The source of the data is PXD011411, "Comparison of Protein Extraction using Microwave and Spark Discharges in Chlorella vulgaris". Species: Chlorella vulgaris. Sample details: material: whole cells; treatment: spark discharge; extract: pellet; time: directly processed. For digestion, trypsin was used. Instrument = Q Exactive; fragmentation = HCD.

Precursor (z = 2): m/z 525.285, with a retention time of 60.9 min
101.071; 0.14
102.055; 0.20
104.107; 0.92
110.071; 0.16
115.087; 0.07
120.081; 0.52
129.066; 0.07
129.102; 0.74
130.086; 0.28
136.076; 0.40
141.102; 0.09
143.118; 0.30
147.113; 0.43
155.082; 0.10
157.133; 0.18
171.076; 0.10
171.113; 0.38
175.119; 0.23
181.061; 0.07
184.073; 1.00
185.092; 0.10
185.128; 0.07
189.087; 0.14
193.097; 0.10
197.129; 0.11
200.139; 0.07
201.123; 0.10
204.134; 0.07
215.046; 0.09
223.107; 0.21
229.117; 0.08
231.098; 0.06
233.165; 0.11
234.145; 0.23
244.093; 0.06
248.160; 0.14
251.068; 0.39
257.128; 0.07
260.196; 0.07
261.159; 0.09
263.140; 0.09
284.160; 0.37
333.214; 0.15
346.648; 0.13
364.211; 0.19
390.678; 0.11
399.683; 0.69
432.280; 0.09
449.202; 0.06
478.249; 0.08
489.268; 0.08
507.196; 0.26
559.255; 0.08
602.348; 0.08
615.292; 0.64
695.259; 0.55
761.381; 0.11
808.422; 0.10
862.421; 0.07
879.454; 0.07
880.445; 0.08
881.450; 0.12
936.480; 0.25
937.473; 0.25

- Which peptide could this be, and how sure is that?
  LGADNFVVSK (99%)

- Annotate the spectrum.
  147.113 [y1+] | 234.145 [y2+] | 333.214 [y3+] | 432.280 [y4+] | 808.422 [y7+] | 879.454 [y8+] | 936.480 [y9+] | 171.113 [b2+] | 129.102 [y1-H2O+] | 130.086 [y1-NH3+] | 862.421 [y8-NH3+] | 143.118 [a2+] | 244.093 [int(GAD)] | 120.081 [immonium F]

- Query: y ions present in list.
  y1, y2, y3, y4, y7, y8 and y9.

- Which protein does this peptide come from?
  Enoyl reductase (ER) domain-containing protein (D9Q98_000127, A0A9D4Z1J4), residues 295 to 304.